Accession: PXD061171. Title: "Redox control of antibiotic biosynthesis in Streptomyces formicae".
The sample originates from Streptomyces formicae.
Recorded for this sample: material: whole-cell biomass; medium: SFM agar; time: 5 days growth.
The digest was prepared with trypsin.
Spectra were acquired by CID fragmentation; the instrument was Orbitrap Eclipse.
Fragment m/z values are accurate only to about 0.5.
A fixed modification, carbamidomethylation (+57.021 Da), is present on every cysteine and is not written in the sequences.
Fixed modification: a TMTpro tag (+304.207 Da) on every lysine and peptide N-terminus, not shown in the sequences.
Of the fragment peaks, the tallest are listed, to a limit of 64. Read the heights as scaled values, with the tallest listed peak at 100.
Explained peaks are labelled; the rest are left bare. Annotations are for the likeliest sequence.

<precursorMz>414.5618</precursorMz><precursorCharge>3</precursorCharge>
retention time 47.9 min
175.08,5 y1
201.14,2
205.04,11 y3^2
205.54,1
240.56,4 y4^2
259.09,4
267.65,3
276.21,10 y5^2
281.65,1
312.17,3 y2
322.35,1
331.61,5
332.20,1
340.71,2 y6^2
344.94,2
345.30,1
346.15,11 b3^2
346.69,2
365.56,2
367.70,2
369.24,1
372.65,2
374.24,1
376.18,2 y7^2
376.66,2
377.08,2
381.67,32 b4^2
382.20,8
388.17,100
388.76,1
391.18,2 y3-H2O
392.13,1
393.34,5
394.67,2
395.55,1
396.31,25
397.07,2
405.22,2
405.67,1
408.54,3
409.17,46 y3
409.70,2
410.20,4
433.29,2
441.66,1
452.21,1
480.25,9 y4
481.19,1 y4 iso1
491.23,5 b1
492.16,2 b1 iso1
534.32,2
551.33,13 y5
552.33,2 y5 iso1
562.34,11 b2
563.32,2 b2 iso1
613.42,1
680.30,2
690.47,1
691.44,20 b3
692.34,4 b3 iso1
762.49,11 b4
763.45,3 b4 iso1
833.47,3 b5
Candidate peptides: {"WAEAAPHR": 0.99}
Elemental formula: C50[13C]7H85N15[15N]2O14; Monoisotopic mass: 1240.6637 Da; Precursor mass error: -0.1 ppm; Explained intensity: 51%; Protein match: Carrier domain-containing protein (KY5_2298c, A0A291Q723); Organism: Streptomyces formicae; Neutral mass: 1240.664 Da